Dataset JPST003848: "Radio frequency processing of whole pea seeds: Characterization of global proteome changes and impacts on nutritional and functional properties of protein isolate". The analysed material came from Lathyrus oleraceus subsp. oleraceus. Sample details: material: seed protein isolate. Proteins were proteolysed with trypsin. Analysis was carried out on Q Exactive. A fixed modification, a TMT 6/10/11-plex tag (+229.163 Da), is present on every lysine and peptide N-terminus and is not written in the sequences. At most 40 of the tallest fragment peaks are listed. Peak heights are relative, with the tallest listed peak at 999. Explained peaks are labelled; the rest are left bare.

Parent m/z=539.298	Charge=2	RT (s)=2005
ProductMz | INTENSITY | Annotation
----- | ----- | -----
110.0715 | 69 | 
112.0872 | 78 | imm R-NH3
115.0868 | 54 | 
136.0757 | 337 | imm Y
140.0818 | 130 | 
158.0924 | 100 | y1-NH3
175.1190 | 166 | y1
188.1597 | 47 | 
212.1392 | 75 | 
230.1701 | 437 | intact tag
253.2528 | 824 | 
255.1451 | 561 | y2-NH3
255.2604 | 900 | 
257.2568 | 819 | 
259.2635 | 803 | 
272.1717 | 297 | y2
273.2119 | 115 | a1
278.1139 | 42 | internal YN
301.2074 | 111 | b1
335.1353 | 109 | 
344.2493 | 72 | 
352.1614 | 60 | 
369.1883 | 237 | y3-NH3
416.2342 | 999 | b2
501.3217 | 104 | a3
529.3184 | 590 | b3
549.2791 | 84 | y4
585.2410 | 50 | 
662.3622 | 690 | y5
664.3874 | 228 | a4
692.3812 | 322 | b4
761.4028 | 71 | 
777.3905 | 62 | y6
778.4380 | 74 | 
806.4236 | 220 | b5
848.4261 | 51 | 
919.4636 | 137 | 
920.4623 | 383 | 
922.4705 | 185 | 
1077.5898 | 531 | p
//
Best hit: ADLYNPR (0.99)
PTMs: only the fixed ones
Molecular formula: C45[13C]4H77N12[15N]O14
Intensity explained: 56%
Cleavages seen: 6 of 6
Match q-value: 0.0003
Observed mass: 1076.581 Da
Order taken from the database: none